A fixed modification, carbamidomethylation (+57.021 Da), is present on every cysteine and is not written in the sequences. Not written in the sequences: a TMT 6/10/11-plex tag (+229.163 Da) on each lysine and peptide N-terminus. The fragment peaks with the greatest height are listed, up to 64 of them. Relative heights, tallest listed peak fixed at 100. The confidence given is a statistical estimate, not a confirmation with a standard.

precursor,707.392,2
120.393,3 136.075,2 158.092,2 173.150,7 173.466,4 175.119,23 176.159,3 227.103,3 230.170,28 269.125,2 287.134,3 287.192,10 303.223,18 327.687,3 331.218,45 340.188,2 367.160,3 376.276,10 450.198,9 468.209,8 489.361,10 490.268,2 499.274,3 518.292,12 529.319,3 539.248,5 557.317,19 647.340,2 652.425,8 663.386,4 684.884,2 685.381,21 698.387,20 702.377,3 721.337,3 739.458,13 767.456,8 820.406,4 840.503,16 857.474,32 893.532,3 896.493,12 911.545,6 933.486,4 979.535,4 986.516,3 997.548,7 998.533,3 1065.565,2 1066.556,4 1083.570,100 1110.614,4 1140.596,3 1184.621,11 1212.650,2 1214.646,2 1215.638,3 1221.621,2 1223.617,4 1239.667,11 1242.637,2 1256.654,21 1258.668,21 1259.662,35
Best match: TPEPIETLER
Est. probability: 99%
Mods: only the fixed ones
Monoisotopic mass: 1412.7714 Da
Explained intensity: 58%
Bond coverage: 8 of 9
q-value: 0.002
Protein match: pyruvate, phosphate dikinase (CHLRE_17g734548v5, A0A2K3CR97)
Organism: Chlamydomonas reinhardtii
Fragment assignments: 175.119 -> y1 | 518.292 -> y4 | 647.340 -> y5 | 857.474 -> y7 | 986.516 -> y8 | 1083.570 -> y9 | 331.218 -> b1 | 557.317 -> b3 | 767.456 -> b5 | 896.493 -> b6 | 997.548 -> b7 | 1110.614 -> b8 | 1239.667 -> b9 | 158.092 -> y1-NH3 | 287.134 -> y2-NH3 | 1065.565 -> y9-H2O | 979.535 -> b7-H2O | 303.223 -> a1 | 529.319 -> a3 | 739.458 -> a5 | 698.387 -> precursor-H2O++ | 227.103 -> internal-PE | 340.188 -> internal-EPI | 230.170 -> cleaved tag

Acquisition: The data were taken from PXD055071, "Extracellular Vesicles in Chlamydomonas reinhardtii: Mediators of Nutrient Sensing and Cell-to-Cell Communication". The sample was taken from Chlamydomonas reinhardtii. Protein digestion was performed with trypsin. Instrument used: Orbitrap Fusion. Fragmentation used: HCD.